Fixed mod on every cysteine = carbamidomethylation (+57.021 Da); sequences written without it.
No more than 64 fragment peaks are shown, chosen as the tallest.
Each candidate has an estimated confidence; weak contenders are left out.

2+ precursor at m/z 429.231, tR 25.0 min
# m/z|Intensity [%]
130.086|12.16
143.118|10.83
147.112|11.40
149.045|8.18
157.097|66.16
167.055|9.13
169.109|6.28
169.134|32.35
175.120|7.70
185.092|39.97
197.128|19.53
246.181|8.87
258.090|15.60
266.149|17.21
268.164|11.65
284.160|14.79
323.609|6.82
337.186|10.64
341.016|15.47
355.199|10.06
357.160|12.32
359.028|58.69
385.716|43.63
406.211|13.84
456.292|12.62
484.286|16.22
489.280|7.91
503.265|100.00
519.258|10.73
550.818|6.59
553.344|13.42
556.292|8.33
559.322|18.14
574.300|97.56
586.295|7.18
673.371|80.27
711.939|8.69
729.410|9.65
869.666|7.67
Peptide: SPVAPCVK - confident, 99%
Formula: C37H64N10O11S
Theoretical neutral mass: 856.4477 Da
Intensity explained: 71%
Bond coverage: 7 of 7
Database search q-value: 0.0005
Protein match: Netrin-3 (Ntn3, Q9R1A3)
Location: 416-423
Measured neutral mass: 856.447 Da
Stretches of unproven order: none
What each peak is: y4 503.265; y5 574.300; y6 673.371; a2 157.097; y7^2 385.716; b2 185.092; internal PV-28 169.134; internal PV 197.128; b3-18 266.149; internal PC 258.090; b3 284.160; y3 406.211; internal PCV 357.160; y1-17 130.086; internal PVA 268.164; y1 147.112; y6^2 337.186; b4 355.199; y2 246.181

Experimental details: The sample under study is from Mus musculus. Digestion was done with trypsin. Fragmentation was carried out by HCD, with Q Exactive as the instrument.